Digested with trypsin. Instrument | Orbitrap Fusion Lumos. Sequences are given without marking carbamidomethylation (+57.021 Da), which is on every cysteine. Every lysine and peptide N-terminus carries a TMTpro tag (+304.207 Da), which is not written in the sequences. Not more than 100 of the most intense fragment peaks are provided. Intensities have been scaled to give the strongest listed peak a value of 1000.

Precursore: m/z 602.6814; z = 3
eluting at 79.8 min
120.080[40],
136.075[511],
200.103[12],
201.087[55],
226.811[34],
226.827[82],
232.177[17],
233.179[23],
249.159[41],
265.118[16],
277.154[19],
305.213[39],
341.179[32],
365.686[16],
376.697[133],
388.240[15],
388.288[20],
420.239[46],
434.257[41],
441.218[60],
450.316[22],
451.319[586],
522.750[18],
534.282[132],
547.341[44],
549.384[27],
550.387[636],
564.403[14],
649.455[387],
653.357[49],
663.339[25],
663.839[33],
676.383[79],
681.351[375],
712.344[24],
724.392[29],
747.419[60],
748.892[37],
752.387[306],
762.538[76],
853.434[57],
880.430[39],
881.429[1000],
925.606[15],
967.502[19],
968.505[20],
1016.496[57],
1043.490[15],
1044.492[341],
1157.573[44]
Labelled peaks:
451.319: y1 +K
550.387: y2 +V
649.455: y3 +V
762.538: y4 +I
925.606: y5 +Y
420.239: b1 +D
534.282: b3 +GG
681.351: b4 +F
752.387: b5 +A
881.429: b6 +E
1044.492: b7 +Y
1157.573: b8 +I
663.339: b4-H2O
653.357: a4
724.392: a5
853.434: a6
1016.496: a7
201.087: internal AE
249.159: internal YI-CO
277.154: internal YI
120.080: imm F
136.075: imm Y
305.213: whole tag
Peptide: DGGFAEYIVVK, very strong
PTMs: only the fixed ones
Formula: C72[13C]14H134N14[15N]4O23
Precursor mass error: +0.2 ppm
Share of listed intensity explained: 84%
Bonds covered: 9 of 10
Precursor neutral mass: 1805.022 Da
Probably co-isolated: ELEAYGIAQIFHPEDGRR (4+), giving y3 388.240, b2 547.341, b3 676.383, b4 747.419, b6 967.502